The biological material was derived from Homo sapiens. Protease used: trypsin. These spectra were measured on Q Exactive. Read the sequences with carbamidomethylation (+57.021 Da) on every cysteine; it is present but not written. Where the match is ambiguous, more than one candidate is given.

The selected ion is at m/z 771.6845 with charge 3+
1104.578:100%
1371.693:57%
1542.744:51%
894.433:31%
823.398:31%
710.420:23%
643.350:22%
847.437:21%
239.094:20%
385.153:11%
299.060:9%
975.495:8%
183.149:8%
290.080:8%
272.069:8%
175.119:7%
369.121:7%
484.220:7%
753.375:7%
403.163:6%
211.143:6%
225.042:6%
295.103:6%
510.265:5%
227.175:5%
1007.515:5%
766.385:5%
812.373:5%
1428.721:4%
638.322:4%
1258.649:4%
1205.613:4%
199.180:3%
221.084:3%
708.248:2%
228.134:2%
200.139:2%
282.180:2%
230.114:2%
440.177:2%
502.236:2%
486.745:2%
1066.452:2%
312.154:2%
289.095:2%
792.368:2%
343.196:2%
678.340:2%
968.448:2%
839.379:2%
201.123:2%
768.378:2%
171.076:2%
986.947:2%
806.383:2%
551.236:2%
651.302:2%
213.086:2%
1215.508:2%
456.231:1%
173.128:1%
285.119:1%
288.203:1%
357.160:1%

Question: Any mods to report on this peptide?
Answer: No.

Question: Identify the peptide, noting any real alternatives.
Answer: ECLVCTGCQTPLAGQQFTSR 99%

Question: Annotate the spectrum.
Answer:
mz,ion
175.119,y1
510.265,y4
638.322,y5
766.385,y6
823.398,y7
894.433,y8
1007.515,y9
1104.578,y10
1205.613,y11
290.080,b2
403.163,b3
502.236,b4
806.383,y7-NH3
272.069,b2-H2O
385.153,b3-H2O
484.220,b4-H2O
183.149,int. PL-CO
211.143,int. PL
230.114,int. QT
282.180,int. PLA
289.095,int. CQ

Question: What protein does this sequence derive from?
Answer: Four and a half LIM domains protein 3 (FHL3, Q13643), residues 184 to 203.

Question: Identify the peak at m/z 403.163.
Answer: The peak at m/z 403.163 comes from b3, that is, the first 3 residues (ECL), charge 1+.

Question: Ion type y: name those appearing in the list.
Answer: y1, y4, y5, y6, y7, y8, y9, y10 and y11.

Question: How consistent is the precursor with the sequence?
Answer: The expected m/z is 771.6855, making the error -1.3 ppm.